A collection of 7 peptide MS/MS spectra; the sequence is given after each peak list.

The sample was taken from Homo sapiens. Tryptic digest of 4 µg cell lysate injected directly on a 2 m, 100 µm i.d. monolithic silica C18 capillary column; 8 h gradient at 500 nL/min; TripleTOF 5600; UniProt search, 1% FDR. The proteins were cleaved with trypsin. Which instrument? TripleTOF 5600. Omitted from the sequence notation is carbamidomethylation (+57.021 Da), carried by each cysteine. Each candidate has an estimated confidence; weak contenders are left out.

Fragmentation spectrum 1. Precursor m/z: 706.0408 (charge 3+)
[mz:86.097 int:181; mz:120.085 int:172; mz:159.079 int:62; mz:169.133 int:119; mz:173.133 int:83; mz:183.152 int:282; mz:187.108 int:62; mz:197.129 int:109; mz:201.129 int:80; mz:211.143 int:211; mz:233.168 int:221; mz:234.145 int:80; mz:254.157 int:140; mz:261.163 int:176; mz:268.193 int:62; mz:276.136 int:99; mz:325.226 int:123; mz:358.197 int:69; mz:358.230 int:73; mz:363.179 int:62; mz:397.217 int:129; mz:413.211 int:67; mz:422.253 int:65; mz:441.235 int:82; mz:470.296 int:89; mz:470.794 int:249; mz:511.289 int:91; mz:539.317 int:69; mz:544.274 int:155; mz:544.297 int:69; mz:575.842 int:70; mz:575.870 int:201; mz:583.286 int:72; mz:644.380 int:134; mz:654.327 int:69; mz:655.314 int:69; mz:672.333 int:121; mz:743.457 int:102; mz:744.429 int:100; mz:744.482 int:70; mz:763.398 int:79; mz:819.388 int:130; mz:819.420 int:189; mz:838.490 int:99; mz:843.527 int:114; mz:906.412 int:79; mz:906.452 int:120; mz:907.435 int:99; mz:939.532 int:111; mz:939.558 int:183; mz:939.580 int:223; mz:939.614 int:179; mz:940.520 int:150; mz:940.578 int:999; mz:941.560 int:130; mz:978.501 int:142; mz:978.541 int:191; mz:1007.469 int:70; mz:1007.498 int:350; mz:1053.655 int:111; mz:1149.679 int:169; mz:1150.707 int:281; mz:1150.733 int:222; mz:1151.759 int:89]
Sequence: VGPVSVAIDASLTSFQFYSK
Confidence in the match: 0.90
Chemical formula: C98H150N22O30; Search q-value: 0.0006
Assignments:
- 86.10: L/I immonium
- 234.15: y2
- 539.32: b6
- 544.27: y4
- 654.33: y5-18
- 655.31: y5-17
- 672.33: y5
- 819.39: y6
- 906.45: y7
- 978.54: b11-18
- 1007.47: y8

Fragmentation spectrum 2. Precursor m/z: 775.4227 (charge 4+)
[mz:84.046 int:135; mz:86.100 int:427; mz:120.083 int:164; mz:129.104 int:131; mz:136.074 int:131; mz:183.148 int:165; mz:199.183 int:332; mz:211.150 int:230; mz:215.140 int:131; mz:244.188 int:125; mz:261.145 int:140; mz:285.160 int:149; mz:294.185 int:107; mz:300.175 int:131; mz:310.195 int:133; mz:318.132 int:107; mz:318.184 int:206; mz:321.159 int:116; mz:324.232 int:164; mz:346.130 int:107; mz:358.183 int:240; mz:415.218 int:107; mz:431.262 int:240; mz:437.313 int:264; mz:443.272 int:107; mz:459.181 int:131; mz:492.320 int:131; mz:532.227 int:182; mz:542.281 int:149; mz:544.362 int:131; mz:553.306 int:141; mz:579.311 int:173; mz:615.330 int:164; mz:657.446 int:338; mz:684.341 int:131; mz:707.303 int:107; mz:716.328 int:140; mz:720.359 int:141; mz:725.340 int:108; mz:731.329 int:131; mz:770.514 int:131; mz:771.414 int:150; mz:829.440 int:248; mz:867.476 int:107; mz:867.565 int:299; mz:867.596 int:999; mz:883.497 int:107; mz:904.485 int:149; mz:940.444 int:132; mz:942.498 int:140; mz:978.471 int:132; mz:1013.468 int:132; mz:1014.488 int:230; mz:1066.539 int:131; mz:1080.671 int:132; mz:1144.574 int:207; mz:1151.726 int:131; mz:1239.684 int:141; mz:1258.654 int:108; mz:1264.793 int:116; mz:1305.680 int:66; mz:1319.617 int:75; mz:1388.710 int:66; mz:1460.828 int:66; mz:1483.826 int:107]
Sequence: LLESKEELDSLMTDETIANVPILILGNK
Confidence in the match: 0.90
Chemical formula: C136H232N32O47S; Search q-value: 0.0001
Assignments:
- 129.10: y1-18
- 199.18: a2
- 415.22: b7(2+)
- 431.26: y4
- 770.51: y7
- 829.44: b7
- 867.57: y8
- 942.50: b8
- 1080.67: y10
- 1144.57: b10
- 1151.73: y11
- 1264.79: y12
- 1388.71: b12

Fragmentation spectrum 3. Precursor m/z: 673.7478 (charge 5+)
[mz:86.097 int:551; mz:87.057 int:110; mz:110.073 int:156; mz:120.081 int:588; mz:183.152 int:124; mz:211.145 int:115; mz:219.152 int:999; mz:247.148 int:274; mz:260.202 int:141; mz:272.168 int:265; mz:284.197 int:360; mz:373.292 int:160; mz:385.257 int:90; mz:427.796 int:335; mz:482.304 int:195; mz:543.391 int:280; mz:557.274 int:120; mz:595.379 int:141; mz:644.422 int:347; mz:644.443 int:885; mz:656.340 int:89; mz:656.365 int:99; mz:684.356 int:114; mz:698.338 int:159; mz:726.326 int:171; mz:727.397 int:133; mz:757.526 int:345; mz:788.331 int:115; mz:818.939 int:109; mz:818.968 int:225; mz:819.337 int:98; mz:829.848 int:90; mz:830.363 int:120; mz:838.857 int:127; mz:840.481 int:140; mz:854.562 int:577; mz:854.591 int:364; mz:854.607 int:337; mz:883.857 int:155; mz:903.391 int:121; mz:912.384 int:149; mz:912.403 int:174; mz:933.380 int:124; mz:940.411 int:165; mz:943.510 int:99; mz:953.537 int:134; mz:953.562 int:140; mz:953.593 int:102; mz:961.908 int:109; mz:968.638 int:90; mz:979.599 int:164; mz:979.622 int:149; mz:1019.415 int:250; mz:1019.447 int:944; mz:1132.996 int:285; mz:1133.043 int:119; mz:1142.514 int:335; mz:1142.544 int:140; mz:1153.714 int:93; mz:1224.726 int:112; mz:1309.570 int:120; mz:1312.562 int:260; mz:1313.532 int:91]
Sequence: FVSAIEGMHPNQEDHETFVDINPLTGIILK
Confidence in the match: 0.90
Chemical formula: C151H234N38O47S; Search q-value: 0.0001
Assignments:
- 86.10: L/I immonium
- 87.06: N immonium
- 110.07: H immonium
- 120.08: F immonium
- 219.15: a2
- 247.15: b2
- 260.20: y2
- 284.20: int(GII)
- 373.29: y3
- 427.80: y8(2+)
- 482.30: int(PLTGI)
- 543.39: y5
- 644.44: y6
- 757.53: y7
- 854.56: y8
- 961.91: b17(2+)
- 968.64: y9
- 1142.51: b20(2+)

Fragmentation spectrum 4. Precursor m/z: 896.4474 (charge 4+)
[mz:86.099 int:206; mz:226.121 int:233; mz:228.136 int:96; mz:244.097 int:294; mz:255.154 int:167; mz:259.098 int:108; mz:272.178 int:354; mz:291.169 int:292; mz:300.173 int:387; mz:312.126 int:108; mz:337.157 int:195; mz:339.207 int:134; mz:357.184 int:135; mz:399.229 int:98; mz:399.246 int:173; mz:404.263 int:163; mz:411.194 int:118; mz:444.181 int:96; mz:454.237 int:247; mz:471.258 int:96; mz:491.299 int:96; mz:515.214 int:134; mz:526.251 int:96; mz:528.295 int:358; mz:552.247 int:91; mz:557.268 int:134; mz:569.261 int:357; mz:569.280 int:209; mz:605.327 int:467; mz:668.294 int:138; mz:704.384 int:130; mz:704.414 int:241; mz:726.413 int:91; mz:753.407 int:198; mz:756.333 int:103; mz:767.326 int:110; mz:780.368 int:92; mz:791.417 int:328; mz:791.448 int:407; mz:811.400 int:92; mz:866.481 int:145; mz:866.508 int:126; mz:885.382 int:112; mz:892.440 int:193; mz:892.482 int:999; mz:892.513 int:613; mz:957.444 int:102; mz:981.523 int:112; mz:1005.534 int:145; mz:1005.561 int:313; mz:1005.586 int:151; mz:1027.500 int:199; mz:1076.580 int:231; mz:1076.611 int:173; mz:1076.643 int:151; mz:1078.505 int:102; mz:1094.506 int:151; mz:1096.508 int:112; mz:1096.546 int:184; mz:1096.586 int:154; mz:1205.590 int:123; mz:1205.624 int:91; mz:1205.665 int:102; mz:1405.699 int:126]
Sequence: WLVEPQIDDPNSNLEEAINEAEAITSVNSLGSK
Confidence in the match: 0.90
Chemical formula: C154H244N40O58; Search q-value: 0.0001
Assignments:
- 86.10: L/I immonium
- 272.18: a2
- 291.17: y3
- 300.17: b2
- 339.21: int(PQI)
- 399.25: b3
- 569.26: int(PQIDD)
- 605.33: y6
- 704.38: y7
- 753.41: b6
- 791.42: y8
- 866.48: b7
- 892.48: y9
- 981.52: b8
- 1005.56: y10
- 1076.58: y11
- 1078.51: b9-18
- 1096.55: b9
- 1205.62: y12
- 1405.70: y14

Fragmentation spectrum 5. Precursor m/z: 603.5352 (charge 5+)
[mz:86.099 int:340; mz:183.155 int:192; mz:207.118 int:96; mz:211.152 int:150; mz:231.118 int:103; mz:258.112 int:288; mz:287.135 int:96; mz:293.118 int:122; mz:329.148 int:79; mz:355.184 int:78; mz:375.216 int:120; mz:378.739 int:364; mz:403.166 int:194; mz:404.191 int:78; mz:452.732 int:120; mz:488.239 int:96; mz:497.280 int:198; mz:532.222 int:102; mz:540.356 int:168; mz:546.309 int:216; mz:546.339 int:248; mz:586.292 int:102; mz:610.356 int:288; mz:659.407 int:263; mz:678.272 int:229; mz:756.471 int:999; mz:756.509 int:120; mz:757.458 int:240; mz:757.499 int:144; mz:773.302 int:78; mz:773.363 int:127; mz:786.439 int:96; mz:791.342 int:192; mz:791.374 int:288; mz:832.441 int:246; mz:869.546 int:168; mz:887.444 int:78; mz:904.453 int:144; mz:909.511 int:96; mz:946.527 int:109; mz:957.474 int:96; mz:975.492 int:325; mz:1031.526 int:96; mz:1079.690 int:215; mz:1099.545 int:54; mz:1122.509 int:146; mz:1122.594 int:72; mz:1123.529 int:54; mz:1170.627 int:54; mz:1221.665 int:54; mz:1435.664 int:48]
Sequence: EQYEQILAFVQGTVAEGAPIIPISAQLK
Confidence in the match: 0.90
Chemical formula: C138H221N33O42; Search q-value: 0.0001
Assignments:
- 86.10: L/I immonium
- 258.11: b2
- 293.12: int(YE)
- 329.15: int(AEGA)
- 378.74: y7(2+)
- 403.17: b3-18
- 497.28: int(PISAQ)
- 540.36: y10(2+)
- 546.34: y5
- 659.41: y6
- 678.27: b5
- 756.47: y7
- 773.36: b6-18
- 791.37: b6
- 869.55: y8
- 904.45: b7
- 957.47: b8-18
- 975.49: b8
- 1079.69: y10

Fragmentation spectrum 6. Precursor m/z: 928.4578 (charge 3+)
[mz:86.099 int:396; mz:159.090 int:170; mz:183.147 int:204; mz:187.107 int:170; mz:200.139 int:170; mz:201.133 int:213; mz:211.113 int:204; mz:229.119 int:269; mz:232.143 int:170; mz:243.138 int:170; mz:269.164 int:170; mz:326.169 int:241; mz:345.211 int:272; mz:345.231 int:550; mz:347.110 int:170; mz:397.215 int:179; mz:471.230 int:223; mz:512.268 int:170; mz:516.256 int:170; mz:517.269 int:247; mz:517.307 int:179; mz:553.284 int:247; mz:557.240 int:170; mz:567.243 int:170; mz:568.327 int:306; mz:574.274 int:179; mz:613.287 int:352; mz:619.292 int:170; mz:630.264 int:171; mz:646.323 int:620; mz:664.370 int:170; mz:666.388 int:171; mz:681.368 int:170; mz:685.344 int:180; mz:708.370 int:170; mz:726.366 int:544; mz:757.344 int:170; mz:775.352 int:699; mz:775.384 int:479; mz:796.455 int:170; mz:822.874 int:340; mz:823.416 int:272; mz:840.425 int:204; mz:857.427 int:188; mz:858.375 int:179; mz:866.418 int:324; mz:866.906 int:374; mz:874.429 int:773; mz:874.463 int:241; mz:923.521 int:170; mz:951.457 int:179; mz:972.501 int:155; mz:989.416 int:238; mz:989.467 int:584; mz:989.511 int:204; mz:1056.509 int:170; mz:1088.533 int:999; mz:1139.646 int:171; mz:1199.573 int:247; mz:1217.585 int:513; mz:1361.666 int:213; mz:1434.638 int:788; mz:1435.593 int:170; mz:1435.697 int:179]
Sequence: ASEDPLLNLVSPLGCEVDVEEGDLGR
Confidence in the match: 0.99
Chemical formula: C117H191N31O45S; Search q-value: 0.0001
Assignments:
- 86.10: L/I immonium
- 229.12: int(EV)
- 232.14: y2
- 345.23: y3
- 517.27: y5
- 613.29: b6
- 646.32: y6
- 708.37: b7-18
- 726.37: b7
- 757.34: y7-18
- 775.35: y7
- 822.87: y15(2+)
- 840.43: b8
- 866.42: y16(2+)
- 874.43: y8
- 972.50: y18(2+)
- 989.47: y9
- 1088.53: y10
- 1199.57: y11-18
- 1217.59: y11
- 1434.64: y13

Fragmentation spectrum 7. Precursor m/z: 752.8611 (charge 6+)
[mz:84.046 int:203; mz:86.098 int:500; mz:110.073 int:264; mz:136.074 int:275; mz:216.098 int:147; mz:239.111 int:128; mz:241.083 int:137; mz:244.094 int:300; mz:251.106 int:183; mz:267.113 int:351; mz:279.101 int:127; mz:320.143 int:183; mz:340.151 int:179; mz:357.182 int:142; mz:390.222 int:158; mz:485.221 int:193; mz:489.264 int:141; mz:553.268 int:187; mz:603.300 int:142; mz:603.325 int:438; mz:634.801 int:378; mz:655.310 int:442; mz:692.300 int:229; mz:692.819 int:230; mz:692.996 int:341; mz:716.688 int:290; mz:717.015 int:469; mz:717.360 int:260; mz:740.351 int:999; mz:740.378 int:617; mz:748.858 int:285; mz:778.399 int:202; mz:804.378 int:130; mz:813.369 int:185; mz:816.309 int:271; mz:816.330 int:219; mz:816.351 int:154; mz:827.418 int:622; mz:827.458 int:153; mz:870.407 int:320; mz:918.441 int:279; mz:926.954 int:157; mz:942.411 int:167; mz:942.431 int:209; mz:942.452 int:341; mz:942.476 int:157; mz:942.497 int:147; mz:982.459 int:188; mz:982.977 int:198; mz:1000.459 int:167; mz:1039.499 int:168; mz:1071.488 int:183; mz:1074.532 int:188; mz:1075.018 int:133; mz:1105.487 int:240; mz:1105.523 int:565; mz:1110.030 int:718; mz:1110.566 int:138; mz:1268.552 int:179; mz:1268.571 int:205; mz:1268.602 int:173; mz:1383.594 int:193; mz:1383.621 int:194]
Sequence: HEAFESDLAAHQDRVEQIAAIAQELNELDYYDSHNVNTR
Confidence in the match: 0.90
Chemical formula: C193H291N57O69; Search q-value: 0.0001
Assignments:
- 84.05: E-18 immonium
- 86.10: L/I immonium
- 110.07: H immonium
- 136.07: Y immonium
- 216.10: int(NT)
- 239.11: a2
- 244.09: int(QD)
- 251.11: int(DY-28)
- 267.11: b2
- 279.10: int(DY)
- 320.14: b3-18
- 485.22: b4
- 553.27: y9(2+)
- 603.33: y5
- 634.80: y10(2+)
- 655.31: b17(3+)
- 692.30: y11(2+)
- 693.00: b18(3+)
- 716.69: b19(3+)
- 740.35: b20(3+)
- 740.38: y6
- 748.86: y12(2+)
- 804.38: b14(2+)
- 813.37: y13(2+)
- 816.31: b7
- 827.42: y7
- 918.44: b16(2+)
- 942.43: y8
- 982.46: b17(2+)
- 1000.46: b9
- 1071.49: b10
- 1074.53: b19(2+)
- 1105.49: y9
- 1110.03: b20(2+)
- 1268.57: y10
- 1383.59: y11